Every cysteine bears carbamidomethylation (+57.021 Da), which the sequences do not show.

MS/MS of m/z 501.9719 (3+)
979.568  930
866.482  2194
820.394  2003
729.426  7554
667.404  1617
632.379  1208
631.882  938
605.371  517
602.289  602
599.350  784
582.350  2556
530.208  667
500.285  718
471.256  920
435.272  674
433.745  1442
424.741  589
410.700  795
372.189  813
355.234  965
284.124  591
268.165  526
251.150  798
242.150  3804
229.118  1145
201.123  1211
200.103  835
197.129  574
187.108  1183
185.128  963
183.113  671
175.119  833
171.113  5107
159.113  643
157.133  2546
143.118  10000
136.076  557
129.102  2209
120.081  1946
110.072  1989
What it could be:
  GIAVALLHPGLVSTR (99%)
Precursor mass error: +0.4 ppm
Matched intensity: 74%
Backbone bonds with an ion: 8 of 14
Precursor neutral mass: 1502.894 Da
Order not shown by the fragments: G1-I2, A5-L6, G10-T14
Annotated peaks:
979.568  930 y9
866.482  2194 y8
820.394  2003 ?
729.426  7554 y7
667.404  1617 y13 2+
632.379  1208 y6
631.882  938 y12 2+
605.371  517 ?
602.289  602 ?
599.350  784 ?
582.350  2556 y11 2+
530.208  667 ?
500.285  718 ?
471.256  920 ?
435.272  674 int(ALLH)
433.745  1442 y8 2+
424.741  589 y8-H2O 2+
410.700  795 ?
372.189  813 ?
355.234  965 int(IAVA)
284.124  591 ?
268.165  526 int(PGL)
251.150  798 int(LH)
242.150  3804 b3
229.118  1145 ?
201.123  1211 ?
200.103  835 ?
197.129  574 ?
187.108  1183 int(VS)
185.128  963 int(IA)
183.113  671 ?
175.119  833 y1
171.113  5107 b2
159.113  643 int(VS-CO)
157.133  2546 int(IA-CO)
143.118  10000 a2
136.076  557 ?
129.102  2209 ?
120.081  1946 ?
110.072  1989 imm(H)

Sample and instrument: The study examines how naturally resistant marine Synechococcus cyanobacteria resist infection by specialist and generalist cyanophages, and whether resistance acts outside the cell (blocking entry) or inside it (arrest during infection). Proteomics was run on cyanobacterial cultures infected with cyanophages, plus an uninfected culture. The sample: organism: Synechococcus; treatment: cyanophage infection. Protein digestion was performed with trypsin. Which instrument and fragmentation? Q Exactive and HCD.